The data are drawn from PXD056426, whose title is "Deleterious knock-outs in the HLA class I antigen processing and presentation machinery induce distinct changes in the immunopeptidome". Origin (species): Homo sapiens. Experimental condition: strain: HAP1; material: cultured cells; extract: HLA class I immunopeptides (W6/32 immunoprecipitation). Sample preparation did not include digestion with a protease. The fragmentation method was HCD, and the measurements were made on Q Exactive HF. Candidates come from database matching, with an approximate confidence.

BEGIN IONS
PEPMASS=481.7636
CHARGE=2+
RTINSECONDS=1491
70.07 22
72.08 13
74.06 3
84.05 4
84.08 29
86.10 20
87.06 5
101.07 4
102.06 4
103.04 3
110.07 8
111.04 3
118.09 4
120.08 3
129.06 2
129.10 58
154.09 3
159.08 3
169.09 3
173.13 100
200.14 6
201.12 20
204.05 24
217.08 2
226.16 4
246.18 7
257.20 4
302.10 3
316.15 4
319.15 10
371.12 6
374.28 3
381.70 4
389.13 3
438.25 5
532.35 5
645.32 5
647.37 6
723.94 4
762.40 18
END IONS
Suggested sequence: SLDDSAKKV, 99%
Mods: none; Formula: C40H71N11O16; Precursor error: +4.8 ppm; Matched intensity: 58%; Bond coverage: 7 of 8; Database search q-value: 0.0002; Source protein: Signal peptidase complex subunit 2 (SPCS2, Q15005); Position in protein: 59-67; Order not fixed by the main ion series: S5-A6
Annotation: 72.08 Imm-V; 84.08 Imm-K-NH3; 86.10 Imm-L/I; 118.09 y1; 159.08 int. SA; 173.13 a2; 200.14 int. AK; 201.12 b2; 246.18 y2; 257.20 int. KK; 316.15 b3; 374.28 y3; 381.70 y7^2; 389.13 int. DDSA; 438.25 y8^2; 532.35 y5; 647.37 y6; 762.40 y7